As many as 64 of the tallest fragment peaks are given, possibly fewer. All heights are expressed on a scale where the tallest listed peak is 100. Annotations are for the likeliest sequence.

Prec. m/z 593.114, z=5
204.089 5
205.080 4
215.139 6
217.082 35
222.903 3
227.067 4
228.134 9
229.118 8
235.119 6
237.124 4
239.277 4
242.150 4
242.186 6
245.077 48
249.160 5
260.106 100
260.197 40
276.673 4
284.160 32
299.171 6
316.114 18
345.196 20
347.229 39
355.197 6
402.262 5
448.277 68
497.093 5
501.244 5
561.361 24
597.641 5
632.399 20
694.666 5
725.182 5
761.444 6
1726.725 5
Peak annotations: {"y2": 260.197, "y3": 347.229, "y4": 448.277, "y5": 561.361, "y6": 632.399, "y7": 761.444, "b3": 260.106, "y2-H2O": 242.186, "int IT": 215.139, "int DE-CO": 217.082, "int DE-H2O": 227.067, "int GLG": 228.134, "int LD": 229.118, "int PH": 235.119, "int AGL": 242.150, "int DE": 245.077, "int AGLG": 299.171, "int DEA": 316.114}
Leading candidate: MAGLGLYGHYVRPHVGTYLDEAITSIK, probability 90%
Mods: none | Formula: C135H209N35O38S | Share of listed intensity explained: 79% | Cleavages seen: 7 of 26 | Residues whose order the peaks leave open: M1-G3, L4-D20, I26-K27

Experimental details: The peptides result from digestion with trypsin. Instrument = Q Exactive; fragmentation = HCD.